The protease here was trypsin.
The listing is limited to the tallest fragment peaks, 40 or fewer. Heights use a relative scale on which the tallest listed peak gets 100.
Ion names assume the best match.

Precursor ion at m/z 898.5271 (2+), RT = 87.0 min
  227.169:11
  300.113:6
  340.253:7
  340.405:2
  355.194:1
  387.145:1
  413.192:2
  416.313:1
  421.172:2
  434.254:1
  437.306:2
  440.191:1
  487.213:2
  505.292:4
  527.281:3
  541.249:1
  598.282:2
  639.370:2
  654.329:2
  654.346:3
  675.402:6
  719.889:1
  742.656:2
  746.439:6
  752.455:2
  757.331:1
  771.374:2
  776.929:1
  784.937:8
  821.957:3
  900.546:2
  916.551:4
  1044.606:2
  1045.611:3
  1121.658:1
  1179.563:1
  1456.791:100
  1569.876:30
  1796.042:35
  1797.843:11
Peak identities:
434.254,y4
505.292,y5 +A
675.402,y7 +GL
746.439,y8 +A
916.551,y10 +GI
1044.606,y11 +Q
1456.791,y15
1569.876,y16 +I
340.253,b3 +III
437.306,b4 +P
639.370,b6 +SD
752.455,b7 +I
1121.658,b11
719.889,y15-H2O^2
776.929,y16-NH3^2
1796.042,precursor
598.282,int. PSDIQG
Peptide candidates:
  IIIPSDIQGIAGLASSLK - 99%
Calculated mass: 1795.0455 Da
Cleavages seen: 10 of 17